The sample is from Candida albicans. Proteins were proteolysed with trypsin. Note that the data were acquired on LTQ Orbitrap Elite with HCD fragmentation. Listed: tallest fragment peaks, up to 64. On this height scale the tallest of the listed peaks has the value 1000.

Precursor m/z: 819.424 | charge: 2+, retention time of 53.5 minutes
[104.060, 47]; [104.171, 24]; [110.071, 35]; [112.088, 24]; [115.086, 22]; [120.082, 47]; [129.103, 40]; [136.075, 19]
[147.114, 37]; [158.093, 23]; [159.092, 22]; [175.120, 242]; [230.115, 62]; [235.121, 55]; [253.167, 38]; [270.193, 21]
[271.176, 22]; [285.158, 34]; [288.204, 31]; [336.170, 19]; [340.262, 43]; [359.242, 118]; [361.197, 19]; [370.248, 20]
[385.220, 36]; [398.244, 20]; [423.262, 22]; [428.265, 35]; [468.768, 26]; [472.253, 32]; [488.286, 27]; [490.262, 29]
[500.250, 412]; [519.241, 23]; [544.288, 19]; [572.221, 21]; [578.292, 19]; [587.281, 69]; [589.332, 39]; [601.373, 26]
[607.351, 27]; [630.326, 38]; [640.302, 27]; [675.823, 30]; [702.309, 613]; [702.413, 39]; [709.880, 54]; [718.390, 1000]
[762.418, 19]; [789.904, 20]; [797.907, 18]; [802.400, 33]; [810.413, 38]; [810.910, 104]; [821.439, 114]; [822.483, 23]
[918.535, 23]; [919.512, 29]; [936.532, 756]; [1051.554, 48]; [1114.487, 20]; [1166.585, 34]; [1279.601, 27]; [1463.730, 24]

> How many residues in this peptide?
Number of residues: 14.

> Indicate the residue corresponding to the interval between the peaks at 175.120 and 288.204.
The gap comes to 113.084. The residue that fits is leucine or isoleucine (L/I), residue mass 113.084.

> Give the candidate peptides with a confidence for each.
SDLRDDPHTIEALR - 99%

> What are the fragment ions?
110.071: H immonium, 112.088: R-NH3 immonium, 158.093: y1-NH3, 175.120: y1, 235.121: int. PH, 270.193: y2-H2O, 271.176: y2-NH3, 288.204: y2, 336.170: int. PHT, 359.242: y3, 385.220: int. DLR, 468.768: y8++, 472.253: b4, 488.286: y4, 500.250: int. DLRD, 519.241: b9++, 578.292: int. PHTIE, 587.281: b5, 601.373: y5, 640.302: b11++, 675.823: b12++, 702.309: b6, 702.413: y6, 709.880: y12-NH3++, 718.390: y12++, 810.413: p-H2O++, 810.910: p-NH3++, 919.512: y8-NH3, 936.532: y8, 1051.554: y9, 1166.585: y10, 1279.601: b11, 1463.730: b13

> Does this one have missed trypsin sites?
Count: 1. Location: after R4.

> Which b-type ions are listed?
b4, b5, b6, b9, b11, b12 and b13.